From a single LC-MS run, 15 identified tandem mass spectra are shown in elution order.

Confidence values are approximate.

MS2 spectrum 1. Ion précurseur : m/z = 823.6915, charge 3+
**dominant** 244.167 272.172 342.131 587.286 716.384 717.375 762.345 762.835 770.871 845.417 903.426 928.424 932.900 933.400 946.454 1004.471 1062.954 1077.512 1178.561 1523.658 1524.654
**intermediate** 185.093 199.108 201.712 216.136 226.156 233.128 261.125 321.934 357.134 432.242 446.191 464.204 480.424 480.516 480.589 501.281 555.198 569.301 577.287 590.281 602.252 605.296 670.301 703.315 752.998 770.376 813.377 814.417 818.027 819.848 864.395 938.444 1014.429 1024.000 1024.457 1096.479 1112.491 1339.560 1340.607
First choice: ESKPYPEDPSC[+58.0055]TMTEFHSTPK
Assignment confidence: fairly confident
Protein match: Aminopeptidase N (Anpep, P97449) | Residues: 253-273 | Taxon: Mus musculus
Fragment assignments:
m/z 244.167: y2
m/z 432.242: y4
m/z 569.301: y5
m/z 716.384: y6
m/z 845.417: y7
m/z 946.454: y8
m/z 1077.512: y9
m/z 1178.561: y10
m/z 1339.560: y11
m/z 670.301: y11²⁺
m/z 762.345: y13²⁺
m/z 819.848: y14²⁺
m/z 932.900: y16²⁺
m/z 1014.429: y17²⁺
m/z 605.296: b5
m/z 1523.658: b13
m/z 1062.954: b18²⁺
m/z 226.156: y2-H2O
m/z 587.286: b5-H2O
m/z 813.377: b7-H2O
m/z 928.424: b8-H2O
m/z 1112.491: b10-H2O
m/z 818.027: precursor-NH3³⁺
m/z 185.093: PS internal
m/z 199.108: TP internal
m/z 216.136: SK internal
m/z 233.128: PY-CO internal
m/z 261.125: PY internal
m/z 342.131: PED internal
m/z 602.252: PYPED internal
m/z 762.835: y13²⁺ 13C
m/z 933.400: y16²⁺ 13C
m/z 1524.654: b13 13C

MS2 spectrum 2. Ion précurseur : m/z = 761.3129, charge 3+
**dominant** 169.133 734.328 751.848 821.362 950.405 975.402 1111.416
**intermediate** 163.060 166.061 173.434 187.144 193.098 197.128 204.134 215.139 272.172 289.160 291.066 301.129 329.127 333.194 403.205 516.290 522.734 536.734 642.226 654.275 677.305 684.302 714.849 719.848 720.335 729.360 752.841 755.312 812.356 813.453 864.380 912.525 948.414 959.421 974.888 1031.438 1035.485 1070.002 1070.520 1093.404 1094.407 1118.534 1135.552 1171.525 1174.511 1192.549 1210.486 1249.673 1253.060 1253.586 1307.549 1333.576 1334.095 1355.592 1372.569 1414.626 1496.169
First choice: GYIGTHC[+58.0055]GQPVC[+58.0055]ESGC[+58.0055]LNGGR
Assignment confidence: fairly confident
Protein match: Fibrillin-1 (Fbn1, Q61554) | Residues: 139-159 | Taxon: Mus musculus
Fragment assignments:
m/z 289.160: y3
m/z 403.205: y4
m/z 516.290: y5
m/z 677.305: y6
m/z 734.328: y7
m/z 821.362: y8
m/z 950.405: y9
m/z 1111.416: y10
m/z 1210.486: y11
m/z 1307.549: y12
m/z 654.275: y12²⁺
m/z 974.888: y18²⁺
m/z 1031.438: y19²⁺
m/z 975.402: b9
m/z 536.734: b10²⁺
m/z 1171.525: b11
m/z 1093.404: y10-H2O
m/z 193.098: a2
m/z 755.312: precursor-H2O³⁺
m/z 169.133: PV-CO internal
m/z 197.128: PV internal
m/z 291.066: C[+58.0055]E internal
m/z 1094.407: y10-H2O 13C

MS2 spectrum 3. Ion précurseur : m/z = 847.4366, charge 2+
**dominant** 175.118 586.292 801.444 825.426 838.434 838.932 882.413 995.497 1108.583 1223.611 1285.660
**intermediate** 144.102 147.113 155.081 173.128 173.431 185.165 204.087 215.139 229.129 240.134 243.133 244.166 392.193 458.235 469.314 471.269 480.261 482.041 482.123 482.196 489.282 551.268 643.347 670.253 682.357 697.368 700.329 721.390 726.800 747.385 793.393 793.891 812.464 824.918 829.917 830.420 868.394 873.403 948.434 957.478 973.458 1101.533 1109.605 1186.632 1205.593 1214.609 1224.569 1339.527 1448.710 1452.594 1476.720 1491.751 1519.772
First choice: VTNRDIIC[+58.0055]QIAYAR
Assignment confidence: fairly confident
Protein match: Large ribosomal subunit protein uL18 (Rpl5, P47962) | Residues: 55-68 | Taxon: Mus musculus
Fragment assignments:
m/z 175.118: y1
m/z 480.261: y4
m/z 721.390: y6
m/z 882.413: y7
m/z 995.497: y8
m/z 1108.583: y9
m/z 1223.611: y10
m/z 747.385: y12²⁺
m/z 471.269: b4
m/z 586.292: b5
m/z 812.464: b7
m/z 973.458: b8
m/z 1101.533: b9
m/z 551.268: b9²⁺
m/z 1214.609: b10
m/z 1285.660: b11
m/z 643.347: b11²⁺
m/z 1448.710: b12
m/z 1519.772: b13
m/z 229.129: y2-NH3
m/z 392.193: y3-NH3
m/z 1205.593: y10-H2O
m/z 1476.720: y12-NH3
m/z 682.357: b6-NH3
m/z 173.128: a2
m/z 1186.632: a10
m/z 1491.751: a13
m/z 838.434: precursor-H2O²⁺
m/z 838.932: precursor-NH3²⁺

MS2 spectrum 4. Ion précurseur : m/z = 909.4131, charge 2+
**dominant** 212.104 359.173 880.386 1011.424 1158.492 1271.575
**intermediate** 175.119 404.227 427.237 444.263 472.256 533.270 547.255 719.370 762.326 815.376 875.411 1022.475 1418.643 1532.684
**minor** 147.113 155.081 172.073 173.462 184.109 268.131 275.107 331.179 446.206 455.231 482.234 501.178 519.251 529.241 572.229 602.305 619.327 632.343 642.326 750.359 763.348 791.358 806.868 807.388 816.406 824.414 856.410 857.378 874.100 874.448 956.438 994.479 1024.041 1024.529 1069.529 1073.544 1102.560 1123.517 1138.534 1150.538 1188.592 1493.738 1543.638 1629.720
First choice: TSPNFLFMC[+58.0055]SVESAAR
Assignment confidence: fairly confident
Protein match: Lactosylceramide 4-alpha-galactosyltransferase (A4galt, Q67BJ4) | Residues: 94-109 | Taxon: Mus musculus
Fragment assignments:
m/z 175.119: y1
m/z 404.227: y4
m/z 533.270: y5
m/z 632.343: y6
m/z 719.370: y7
m/z 880.386: y8
m/z 1011.424: y9
m/z 1158.492: y10
m/z 1271.575: y11
m/z 1418.643: y12
m/z 1532.684: y13
m/z 1629.720: y14
m/z 815.376: y14²⁺
m/z 547.255: b5
m/z 806.868: y14-NH3²⁺
m/z 268.131: b3-H2O
m/z 529.241: b5-H2O
m/z 642.326: b6-H2O
m/z 519.251: a5
m/z 184.109: PN-CO internal
m/z 212.104: PN internal
m/z 359.173: PNF internal
m/z 446.206: SPNF internal
m/z 472.256: PNFL internal
m/z 619.327: PNFLF internal
m/z 750.359: PNFLFM internal

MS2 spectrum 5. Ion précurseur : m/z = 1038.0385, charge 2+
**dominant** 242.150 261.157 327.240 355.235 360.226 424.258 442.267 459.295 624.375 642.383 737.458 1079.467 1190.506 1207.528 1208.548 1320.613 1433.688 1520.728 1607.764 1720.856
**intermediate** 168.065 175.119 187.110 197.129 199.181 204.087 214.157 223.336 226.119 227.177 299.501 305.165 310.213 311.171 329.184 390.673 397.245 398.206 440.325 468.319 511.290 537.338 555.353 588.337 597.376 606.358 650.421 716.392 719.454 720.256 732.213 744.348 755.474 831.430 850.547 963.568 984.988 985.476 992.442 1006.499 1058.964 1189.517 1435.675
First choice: GAIILSSLLQSC[+58.0055]DQEVVNK
Assignment confidence: fairly confident
Protein match: Pumilio homolog 3 (Pum3, Q8BKS9) | Residues: 598-616 | Taxon: Mus musculus
Fragment assignments:
m/z 261.157: y2
m/z 360.226: y3
m/z 459.295: y4
m/z 588.337: y5
m/z 716.392: y6
m/z 831.430: y7
m/z 992.442: y8
m/z 1079.467: y9
m/z 1207.528: y10
m/z 1320.613: y11
m/z 1433.688: y12
m/z 1520.728: y13
m/z 1607.764: y14
m/z 1720.856: y15
m/z 242.150: b3
m/z 355.235: b4
m/z 468.319: b5
m/z 555.353: b6
m/z 642.383: b7
m/z 755.474: b8
m/z 442.267: y4-NH3
m/z 1189.517: y10-H2O
m/z 1190.506: y10-NH3
m/z 537.338: b6-H2O
m/z 624.375: b7-H2O
m/z 737.458: b8-H2O
m/z 850.547: b9-H2O
m/z 214.157: a3
m/z 327.240: a4
m/z 440.325: a5
m/z 199.181: II-CO internal
m/z 227.177: II internal
m/z 311.171: LQS-H2O internal
m/z 329.184: LQS internal
m/z 1208.548: y10 13C

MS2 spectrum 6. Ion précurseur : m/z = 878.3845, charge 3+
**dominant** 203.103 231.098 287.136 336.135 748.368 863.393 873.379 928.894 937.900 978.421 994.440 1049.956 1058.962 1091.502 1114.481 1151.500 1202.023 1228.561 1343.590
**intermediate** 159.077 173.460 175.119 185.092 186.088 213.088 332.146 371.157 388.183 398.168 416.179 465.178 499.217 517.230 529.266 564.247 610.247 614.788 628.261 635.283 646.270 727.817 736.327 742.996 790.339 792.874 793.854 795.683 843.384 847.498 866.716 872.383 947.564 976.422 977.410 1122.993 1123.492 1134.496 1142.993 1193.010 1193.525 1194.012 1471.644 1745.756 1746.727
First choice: TETGQELEC[+58.0055]LQDHLDDLAVEC[+58.0055]R
Assignment confidence: fairly confident
Protein match: Golgi apparatus protein 1 (Glg1, Q61543) | Residues: 647-668 | Taxon: Mus musculus
Fragment assignments:
m/z 175.119: y1
m/z 336.135: y2
m/z 465.178: y3
m/z 564.247: y4
m/z 635.283: y5
m/z 748.368: y6
m/z 863.393: y7
m/z 978.421: y8
m/z 1091.502: y9
m/z 1228.561: y10
m/z 614.788: y10²⁺
m/z 1343.590: y11
m/z 1471.644: y12
m/z 736.327: y12²⁺
m/z 792.874: y13²⁺
m/z 1745.756: y14
m/z 873.379: y14²⁺
m/z 937.900: y15²⁺
m/z 994.440: y16²⁺
m/z 1058.962: y17²⁺
m/z 1122.993: y18²⁺
m/z 1151.500: y19²⁺
m/z 1202.023: y20²⁺
m/z 231.098: b2
m/z 332.146: b3
m/z 517.230: b5
m/z 646.270: b6
m/z 727.817: y12-NH3²⁺
m/z 928.894: y15-H2O²⁺
m/z 1049.956: y17-H2O²⁺
m/z 1114.481: y18-NH3²⁺
m/z 1142.993: y19-NH3²⁺
m/z 1193.010: y20-H2O²⁺
m/z 1193.525: y20-NH3²⁺
m/z 213.088: b2-H2O
m/z 371.157: b4-H2O
m/z 499.217: b5-H2O
m/z 628.261: b6-H2O
m/z 203.103: a2
m/z 872.383: precursor-H2O³⁺
m/z 159.077: TG internal
m/z 186.088: GQ internal
m/z 287.136: TGQ internal
m/z 416.179: ETGQ internal
m/z 1123.492: y18²⁺ 13C
m/z 1194.012: y20-NH3²⁺ 13C

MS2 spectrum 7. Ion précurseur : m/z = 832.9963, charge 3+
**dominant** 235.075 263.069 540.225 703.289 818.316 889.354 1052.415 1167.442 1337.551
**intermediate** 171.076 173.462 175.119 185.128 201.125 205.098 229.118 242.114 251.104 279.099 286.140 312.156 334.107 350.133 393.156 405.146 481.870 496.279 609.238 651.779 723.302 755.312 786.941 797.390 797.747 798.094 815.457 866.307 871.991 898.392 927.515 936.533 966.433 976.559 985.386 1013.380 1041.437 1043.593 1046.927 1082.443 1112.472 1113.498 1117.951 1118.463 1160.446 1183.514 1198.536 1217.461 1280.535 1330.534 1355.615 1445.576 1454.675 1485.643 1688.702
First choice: TC[+58.0055]AAC[+58.0055]KDGFFGLDYADYFGC[+58.0055]R
Assignment confidence: fairly confident
Protein match: Laminin subunit alpha-5 (Lama5, Q61001) | Residues: 812-832 | Taxon: Mus musculus
Fragment assignments:
m/z 175.119: y1
m/z 393.156: y3
m/z 540.225: y4
m/z 703.289: y5
m/z 818.316: y6
m/z 889.354: y7
m/z 1052.415: y8
m/z 1167.442: y9
m/z 1280.535: y10
m/z 1337.551: y11
m/z 1688.702: y14
m/z 966.433: y16²⁺
m/z 1046.927: y17²⁺
m/z 1082.443: y18²⁺
m/z 1117.951: y19²⁺
m/z 263.069: b2
m/z 334.107: b3
m/z 405.146: b4
m/z 866.307: b8
m/z 1013.380: b9
m/z 1160.446: b10
m/z 1217.461: b11
m/z 609.238: b11²⁺
m/z 1330.534: b12
m/z 1445.576: b13
m/z 723.302: b13²⁺
m/z 235.075: a2
m/z 985.386: a9
m/z 201.125: LD-CO internal
m/z 205.098: GF internal
m/z 229.118: LD internal
m/z 251.104: DY-CO internal
m/z 279.099: DY internal
m/z 286.140: GLD internal
m/z 350.133: DYA internal
m/z 1118.463: y19²⁺ 13C

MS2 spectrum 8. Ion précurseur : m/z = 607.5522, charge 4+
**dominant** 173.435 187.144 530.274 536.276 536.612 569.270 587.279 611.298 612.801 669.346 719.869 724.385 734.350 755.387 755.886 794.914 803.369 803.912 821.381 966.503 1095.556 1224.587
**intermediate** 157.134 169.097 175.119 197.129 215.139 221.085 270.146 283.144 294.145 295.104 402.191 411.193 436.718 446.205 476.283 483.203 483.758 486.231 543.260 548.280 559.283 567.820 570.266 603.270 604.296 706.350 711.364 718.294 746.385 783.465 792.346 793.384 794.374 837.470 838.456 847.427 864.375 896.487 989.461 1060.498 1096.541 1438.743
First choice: DRDVTFSPATIEEELIKFC[+58.0055]R
Assignment confidence: fairly confident
Protein match: Mesencephalic astrocyte-derived neurotrophic factor (Manf, Q9CXI5) | Residues: 43-62 | Taxon: Mus musculus
Fragment assignments:
m/z 175.119: y1
m/z 483.203: y3
m/z 611.298: y4
m/z 724.385: y5
m/z 837.470: y6
m/z 966.503: y7
m/z 483.758: y7²⁺
m/z 1095.556: y8
m/z 548.280: y8²⁺
m/z 1224.587: y9
m/z 612.801: y9²⁺
m/z 669.346: y10²⁺
m/z 1438.743: y11
m/z 719.869: y11²⁺
m/z 755.387: y12²⁺
m/z 803.912: y13²⁺
m/z 536.276: y13³⁺
m/z 847.427: y14²⁺
m/z 486.231: b4
m/z 587.279: b5
m/z 294.145: b5²⁺
m/z 734.350: b6
m/z 821.381: b7
m/z 411.193: b7²⁺
m/z 989.461: b9
m/z 746.385: y12-H2O²⁺
m/z 794.914: y13-H2O²⁺
m/z 569.270: b5-H2O
m/z 803.369: b7-H2O
m/z 402.191: b7-H2O²⁺
m/z 559.283: a5
m/z 706.350: a6
m/z 793.384: a7
m/z 169.097: PA internal
m/z 187.144: TI-CO internal
m/z 197.129: TI-H2O internal
m/z 215.139: TI internal
m/z 270.146: PAT internal
m/z 536.612: y13³⁺ 13C
m/z 570.266: b5-H2O 13C
m/z 755.886: y12²⁺ 13C
m/z 794.374: a7 13C
m/z 1096.541: y8 13C

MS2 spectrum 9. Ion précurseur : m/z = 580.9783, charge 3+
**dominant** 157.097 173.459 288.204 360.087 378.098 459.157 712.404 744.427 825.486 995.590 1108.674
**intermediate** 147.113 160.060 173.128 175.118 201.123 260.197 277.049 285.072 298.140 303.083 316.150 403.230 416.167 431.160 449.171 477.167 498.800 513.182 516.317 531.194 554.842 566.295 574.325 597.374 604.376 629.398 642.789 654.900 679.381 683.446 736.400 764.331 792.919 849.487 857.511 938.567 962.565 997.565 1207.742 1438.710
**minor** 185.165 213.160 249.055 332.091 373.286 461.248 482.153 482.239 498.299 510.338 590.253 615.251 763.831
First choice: GVC[+58.0055]DTVLGLLDSHLIK
Assignment confidence: fairly confident
Protein match: 14-3-3 protein sigma (Sfn, O70456) | Residues: 94-109 | Taxon: Mus musculus
Fragment assignments:
m/z 147.113: y1
m/z 260.197: y2
m/z 373.286: y3
m/z 510.338: y4
m/z 597.374: y5
m/z 712.404: y6
m/z 825.486: y7
m/z 938.567: y8
m/z 995.590: y9
m/z 498.299: y9²⁺
m/z 1108.674: y10
m/z 554.842: y10²⁺
m/z 1207.742: y11
m/z 604.376: y11²⁺
m/z 654.900: y12²⁺
m/z 792.919: y14²⁺
m/z 157.097: b2
m/z 615.251: b6-H2O
m/z 173.128: TV-CO internal
m/z 185.165: VL-CO internal
m/z 201.123: TV internal
m/z 213.160: VL internal
m/z 249.055: C[+58.0055]D-CO internal
m/z 277.049: C[+58.0055]D internal
m/z 298.140: DTV-H2O internal
m/z 316.150: DTV internal
m/z 360.087: C[+58.0055]DT-H2O internal
m/z 378.098: C[+58.0055]DT internal
m/z 477.167: VC[+58.0055]DT internal

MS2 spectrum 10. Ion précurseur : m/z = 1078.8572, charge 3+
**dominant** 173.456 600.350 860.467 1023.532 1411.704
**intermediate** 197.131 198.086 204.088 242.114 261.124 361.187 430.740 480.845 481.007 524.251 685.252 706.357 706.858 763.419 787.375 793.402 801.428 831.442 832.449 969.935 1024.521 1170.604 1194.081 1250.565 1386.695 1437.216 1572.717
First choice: GGSFQLLQGGQALEYLC[+58.0055]PSGFYPYPVQTR
Assignment confidence: fairly confident
Fragment assignments:
m/z 600.350: y5
m/z 763.419: y6
m/z 860.467: y7
m/z 430.740: y7²⁺
m/z 1023.532: y8
m/z 1170.604: y9
m/z 1411.704: y12
m/z 706.357: y12²⁺
m/z 1572.717: y13
m/z 831.442: b8
m/z 1386.695: b14
m/z 1194.081: y21-NH3²⁺
m/z 197.131: PV internal
m/z 242.114: PSG internal
m/z 261.124: YP internal
m/z 706.858: y12²⁺ 13C
m/z 1024.521: y8 13C

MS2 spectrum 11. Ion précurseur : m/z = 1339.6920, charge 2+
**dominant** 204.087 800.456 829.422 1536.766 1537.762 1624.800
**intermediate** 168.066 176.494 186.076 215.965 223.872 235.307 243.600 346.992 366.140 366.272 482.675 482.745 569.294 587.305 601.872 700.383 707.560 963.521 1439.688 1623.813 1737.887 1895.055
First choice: EISSGLLEIISPPESYYPDLTNLK
Assignment confidence: fairly confident
Calculated mass: 2677.3738 Da | Protein match: Alpha-1,3-mannosyl-glycoprotein 4-beta-N-acetylglucosaminyltransferase A (Mgat4a, Q812G0) | Residues: 199-222 | Taxon: Mus musculus | Order not shown by the fragments: E1-L6, P13-Y16, P18-K24
Fragment assignments:
m/z 800.456: y7
m/z 963.521: y8
m/z 1439.688: y12
m/z 1536.766: y13
m/z 1623.813: y14
m/z 587.305: b6
m/z 700.383: b7
m/z 829.422: b8
m/z 569.294: b6-H2O
m/z 1537.762: y13 13C

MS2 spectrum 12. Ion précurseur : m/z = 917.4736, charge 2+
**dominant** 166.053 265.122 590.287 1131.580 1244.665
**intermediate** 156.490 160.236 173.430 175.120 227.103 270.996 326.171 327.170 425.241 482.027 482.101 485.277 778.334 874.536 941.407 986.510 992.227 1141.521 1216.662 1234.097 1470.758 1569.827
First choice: RGNDDLLFSIIPEVVM[Oxidation]
Assignment confidence: fairly confident
Calculated mass: 1832.9342 Da | Protein match: Serine protease HTRA3 (Htra3, Q9D236) | Residues: 444-459 | Taxon: Mus musculus | Order not shown by the fragments: R1-I10, P12-E13
Fragment assignments:
m/z 166.053: y1
m/z 265.122: y2
m/z 590.287: y5
m/z 1131.580: b10
m/z 1244.665: b11
m/z 1470.758: b13
m/z 1569.827: b14
m/z 1216.662: a11
m/z 227.103: PE internal
m/z 326.171: PEV internal
m/z 425.241: PEVV internal
m/z 327.170: PEV internal 13C

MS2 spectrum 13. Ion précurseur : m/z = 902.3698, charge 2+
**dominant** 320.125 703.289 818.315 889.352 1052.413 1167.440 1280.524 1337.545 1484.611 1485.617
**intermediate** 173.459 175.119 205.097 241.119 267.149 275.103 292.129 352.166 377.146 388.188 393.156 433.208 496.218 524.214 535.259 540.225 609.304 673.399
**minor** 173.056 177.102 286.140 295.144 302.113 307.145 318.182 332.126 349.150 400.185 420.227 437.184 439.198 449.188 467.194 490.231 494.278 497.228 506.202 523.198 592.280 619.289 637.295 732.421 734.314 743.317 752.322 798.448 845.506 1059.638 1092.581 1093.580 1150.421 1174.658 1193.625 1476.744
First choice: DGFFGLDYADYFGC[+58.0055]R
Assignment confidence: fairly confident
Protein match: Laminin subunit alpha-5 (Lama5, Q61001) | Residues: 818-832 | Taxon: Mus musculus
Fragment assignments:
m/z 175.119: y1
m/z 393.156: y3
m/z 540.225: y4
m/z 703.289: y5
m/z 818.315: y6
m/z 889.352: y7
m/z 1052.413: y8
m/z 1167.440: y9
m/z 1280.524: y10
m/z 1337.545: y11
m/z 1484.611: y12
m/z 173.056: b2
m/z 320.125: b3
m/z 467.194: b4
m/z 524.214: b5
m/z 637.295: b6
m/z 752.322: b7
m/z 523.198: y4-NH3
m/z 1150.421: y9-NH3
m/z 302.113: b3-H2O
m/z 506.202: b5-H2O
m/z 619.289: b6-H2O
m/z 734.314: b7-H2O
m/z 292.129: a3
m/z 439.198: a4
m/z 496.218: a5
m/z 609.304: a6
m/z 177.102: GF-CO internal
m/z 205.097: GF internal
m/z 267.149: FF-CO internal
m/z 286.140: GLD internal
m/z 295.144: FF internal
m/z 318.182: FGL internal
m/z 352.166: GFF internal
m/z 433.208: FGLD internal
m/z 497.228: a5 13C
m/z 1485.617: y12 13C

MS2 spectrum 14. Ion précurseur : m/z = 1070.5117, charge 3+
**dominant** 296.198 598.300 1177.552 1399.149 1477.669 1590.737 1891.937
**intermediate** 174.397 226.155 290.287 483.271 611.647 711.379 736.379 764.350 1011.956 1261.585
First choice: VTLVAEENPFSMGMLLSEEC[+58.0055]FILDHGAAK
Assignment confidence: fairly confident
Protein match: Scinderin (Scin, Q60604) | Residues: 263-291 | Taxon: Mus musculus
Fragment assignments:
m/z 483.271: y5
m/z 598.300: y6
m/z 711.379: y7
m/z 1261.585: y11
m/z 1477.669: y13
m/z 1590.737: y14
m/z 1891.937: y17
m/z 1011.956: y18²⁺
m/z 1177.552: y21²⁺
m/z 1399.149: y25²⁺
m/z 296.198: b3-H2O

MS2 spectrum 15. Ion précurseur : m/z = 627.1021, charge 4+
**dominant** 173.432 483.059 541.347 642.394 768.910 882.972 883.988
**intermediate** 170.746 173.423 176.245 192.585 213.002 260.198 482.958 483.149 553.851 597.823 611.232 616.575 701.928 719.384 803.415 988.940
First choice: KAC[+58.0055]QGISVVIHTAAVIDVTGVIPR
Assignment confidence: fairly confident
Protein match: 3 beta-hydroxysteroid dehydrogenase/Delta 5-->4-isomerase type 6 (Hsd3b6, O35469) | Residues: 71-94 | Taxon: Mus musculus
Fragment assignments:
m/z 541.347: y5
m/z 642.394: y6
m/z 597.823: b11²⁺
m/z 719.384: b14²⁺
m/z 768.910: b15²⁺
m/z 882.972: b17²⁺

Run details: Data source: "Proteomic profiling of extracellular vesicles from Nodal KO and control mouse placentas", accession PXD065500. The biological material was derived from Mus musculus. EVs from digested placenta isolated by size exclusion chromatography; proteins stacked in SDS-PAGE gel band, reduced, alkylated, trypsin digested; nanoLC EASY-Spray C18, 3 h gradient, Orbitrap Fusion, HCD. Conditions of this sample: material: placental extracellular vesicles; time: embryonic day 10.5; extract: size exclusion chromatography EVs, gel band. Proteolysis: trypsin. The experiment used Orbitrap Fusion as its mass spectrometer.